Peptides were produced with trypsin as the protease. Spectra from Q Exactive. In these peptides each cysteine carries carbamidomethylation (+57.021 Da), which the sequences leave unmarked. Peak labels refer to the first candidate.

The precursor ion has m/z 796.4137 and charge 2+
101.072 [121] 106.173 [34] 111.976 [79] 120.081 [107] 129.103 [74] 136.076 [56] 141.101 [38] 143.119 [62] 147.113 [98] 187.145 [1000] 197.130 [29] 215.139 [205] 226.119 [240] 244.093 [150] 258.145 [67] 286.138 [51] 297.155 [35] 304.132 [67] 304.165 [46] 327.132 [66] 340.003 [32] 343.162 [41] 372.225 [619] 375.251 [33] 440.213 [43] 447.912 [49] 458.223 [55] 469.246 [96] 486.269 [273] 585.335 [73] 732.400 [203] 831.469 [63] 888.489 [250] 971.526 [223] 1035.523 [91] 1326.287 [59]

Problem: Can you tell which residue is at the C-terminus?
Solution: The residue is lysine (K).

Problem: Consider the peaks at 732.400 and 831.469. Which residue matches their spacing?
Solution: The gap is 99.069, which matches valine (V), residue mass 99.068.

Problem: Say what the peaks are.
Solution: {"y1": 147.113, "y3": 372.225, "y4": 486.269, "y5": 585.335, "y6": 732.400, "y7": 831.469, "y8": 888.489, "y9": 1035.523, "b2": 215.139, "b5": 458.223, "y1-H2O": 129.103, "y2-NH3": 258.145, "y4-NH3": 469.246, "y9-CH4SO": 971.526, "b2-H2O": 197.130, "b5-H2O": 440.213, "a2": 187.145, "PQ internal": 226.119, "GDA internal": 244.093, "IGD internal": 286.138, "VM[+15.9949]G internal": 304.132, "GVF internal": 304.165, "GDAV internal": 343.162, "Q immonium": 101.072, "F immonium": 120.081}

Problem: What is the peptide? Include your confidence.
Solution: TIGDAVM[+15.9949]GVFVNPQK - 0.99

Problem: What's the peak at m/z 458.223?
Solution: The peak at m/z 458.223 is the ion b5, which here means the first 5 residues (TIGDA), charge 1+.

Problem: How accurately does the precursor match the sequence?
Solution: Referenced to the computed m/z of 796.4111, the error is +3.3 ppm.